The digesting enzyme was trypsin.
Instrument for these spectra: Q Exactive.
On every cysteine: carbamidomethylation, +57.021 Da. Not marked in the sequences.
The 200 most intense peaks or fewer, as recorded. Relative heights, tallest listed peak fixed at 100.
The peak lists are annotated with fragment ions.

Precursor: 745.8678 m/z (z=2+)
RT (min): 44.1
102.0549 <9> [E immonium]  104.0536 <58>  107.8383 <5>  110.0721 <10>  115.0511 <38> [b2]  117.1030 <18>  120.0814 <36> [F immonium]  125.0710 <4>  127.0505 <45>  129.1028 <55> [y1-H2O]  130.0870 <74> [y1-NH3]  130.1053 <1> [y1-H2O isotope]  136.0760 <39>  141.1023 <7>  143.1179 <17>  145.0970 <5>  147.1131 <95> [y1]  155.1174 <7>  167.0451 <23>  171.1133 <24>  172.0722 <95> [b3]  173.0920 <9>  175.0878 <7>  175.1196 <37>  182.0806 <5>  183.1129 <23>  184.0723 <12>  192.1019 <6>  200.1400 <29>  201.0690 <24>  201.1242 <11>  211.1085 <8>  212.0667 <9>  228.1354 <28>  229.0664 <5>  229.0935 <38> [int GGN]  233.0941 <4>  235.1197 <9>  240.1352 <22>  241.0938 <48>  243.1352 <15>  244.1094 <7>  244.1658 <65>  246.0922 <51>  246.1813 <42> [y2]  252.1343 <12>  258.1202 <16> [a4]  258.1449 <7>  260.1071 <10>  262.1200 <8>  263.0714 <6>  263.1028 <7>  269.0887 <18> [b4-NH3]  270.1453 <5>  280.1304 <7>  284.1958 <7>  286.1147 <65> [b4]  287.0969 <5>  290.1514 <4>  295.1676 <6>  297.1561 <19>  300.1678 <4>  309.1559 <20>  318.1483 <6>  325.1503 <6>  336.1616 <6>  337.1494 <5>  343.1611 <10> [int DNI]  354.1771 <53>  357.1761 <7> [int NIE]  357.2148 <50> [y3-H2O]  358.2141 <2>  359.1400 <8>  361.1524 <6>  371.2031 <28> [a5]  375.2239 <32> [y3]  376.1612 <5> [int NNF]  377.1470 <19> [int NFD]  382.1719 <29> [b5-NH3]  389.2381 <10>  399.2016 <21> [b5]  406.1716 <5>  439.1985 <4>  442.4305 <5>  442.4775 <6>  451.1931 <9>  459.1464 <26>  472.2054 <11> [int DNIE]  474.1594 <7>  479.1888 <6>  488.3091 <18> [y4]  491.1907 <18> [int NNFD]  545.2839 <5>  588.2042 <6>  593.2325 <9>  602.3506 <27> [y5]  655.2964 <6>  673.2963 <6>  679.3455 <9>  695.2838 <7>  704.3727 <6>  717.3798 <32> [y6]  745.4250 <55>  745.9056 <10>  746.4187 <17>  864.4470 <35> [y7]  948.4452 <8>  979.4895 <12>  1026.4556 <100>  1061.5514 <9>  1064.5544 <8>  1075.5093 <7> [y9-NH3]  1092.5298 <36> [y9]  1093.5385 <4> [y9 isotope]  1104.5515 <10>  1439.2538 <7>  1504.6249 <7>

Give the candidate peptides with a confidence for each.
GGGNINNFDNIEVK - 99%